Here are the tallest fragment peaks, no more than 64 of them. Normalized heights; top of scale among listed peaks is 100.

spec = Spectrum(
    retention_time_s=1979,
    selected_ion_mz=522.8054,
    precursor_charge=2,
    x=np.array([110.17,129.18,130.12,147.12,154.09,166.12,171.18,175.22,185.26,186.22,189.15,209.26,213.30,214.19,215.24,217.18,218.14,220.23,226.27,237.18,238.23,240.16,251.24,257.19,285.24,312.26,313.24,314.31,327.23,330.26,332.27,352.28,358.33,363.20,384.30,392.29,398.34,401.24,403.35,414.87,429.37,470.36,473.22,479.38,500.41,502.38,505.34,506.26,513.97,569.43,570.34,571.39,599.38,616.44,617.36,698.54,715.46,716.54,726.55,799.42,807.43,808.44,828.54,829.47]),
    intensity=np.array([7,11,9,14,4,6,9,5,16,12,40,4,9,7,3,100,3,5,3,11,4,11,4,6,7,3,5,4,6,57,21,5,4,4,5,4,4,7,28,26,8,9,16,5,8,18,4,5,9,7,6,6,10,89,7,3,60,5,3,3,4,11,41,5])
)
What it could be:
1) SELVNVAK(+57.02)K (very likely, 90%)
Modified residues: carbamidomethylation on K8
Elemental formula: C45H81N13O15
Monoisotopic mass: 1043.5975 Da
Share of listed intensity explained: 69%
Bond coverage: 8 of 8
Fragment matches: [(147.12, "y1"), (332.27, "y2"), (403.35, "y3"), (502.38, "y4"), (616.44, "y5"), (715.46, "y6"), (358.33, "y6^2"), (828.54, "y7"), (414.87, "y7^2"), (479.38, "y8^2"), (217.18, "b2"), (330.26, "b3"), (429.37, "b4"), (129.18, "y1-H2O"), (599.38, "y5-NH3"), (698.54, "y6-NH3"), (470.36, "y8-H2O^2"), (312.26, "b3-H2O"), (189.15, "a2"), (401.24, "a4"), (513.97, "precursor-H2O^2"), (617.36, "y5+i"), (716.54, "y6+i"), (829.47, "y7+i")]

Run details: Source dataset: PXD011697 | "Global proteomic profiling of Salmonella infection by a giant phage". Digestion enzyme: trypsin. What were the spectra measured on? Orbitrap Fusion Lumos. Expect fragment mass errors of up to 0.5 m/z.